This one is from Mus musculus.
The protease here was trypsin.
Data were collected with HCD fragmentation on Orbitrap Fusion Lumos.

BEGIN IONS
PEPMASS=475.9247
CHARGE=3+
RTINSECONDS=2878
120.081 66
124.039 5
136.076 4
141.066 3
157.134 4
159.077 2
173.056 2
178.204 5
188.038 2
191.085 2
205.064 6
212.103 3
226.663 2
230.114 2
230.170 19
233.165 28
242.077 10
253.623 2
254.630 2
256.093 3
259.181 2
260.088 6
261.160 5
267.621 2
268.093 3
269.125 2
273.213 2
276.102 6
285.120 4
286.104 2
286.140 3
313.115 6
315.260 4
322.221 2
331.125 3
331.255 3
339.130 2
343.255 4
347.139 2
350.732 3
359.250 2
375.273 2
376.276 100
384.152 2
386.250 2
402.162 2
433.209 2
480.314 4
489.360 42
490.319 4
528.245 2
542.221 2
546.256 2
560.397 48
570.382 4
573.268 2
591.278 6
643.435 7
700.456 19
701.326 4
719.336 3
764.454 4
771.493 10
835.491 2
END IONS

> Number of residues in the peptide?
It has 12 residues.

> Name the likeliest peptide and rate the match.
FLGDSAAGM(+15.99)AIK(+229.16), almost certain, 99%

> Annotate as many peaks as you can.
120.081 is F immonium, 141.066 is internal SA-H2O, 159.077 is internal SA, 173.056 is internal GD, 205.064 is internal GM(+15.99), 212.103 is internal SAA-H2O, 230.114 is internal SAA, 230.170 is intact tag, 233.165 is a2, 242.077 is internal GDS-H2O, 260.088 is internal GDS, 261.160 is b2, 276.102 is internal AGM(+15.99), 286.140 is internal LGD, 331.125 is internal GDSA, 347.139 is internal AAGM(+15.99), 359.250 is y1-NH3, 376.276 is y1, 433.209 is b4, 489.360 is y2, 560.397 is y3, 573.268 is b6-H2O, 591.278 is b6, 643.435 is y4-CH4SO, 700.456 is y5-CH4SO, 701.326 is b8-H2O, 719.336 is b8, 764.454 is y5, 771.493 is y6-CH4SO, 835.491 is y6

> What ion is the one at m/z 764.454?
m/z 764.454, ion y5, the last 5 residues (GMAIK), charge 1+.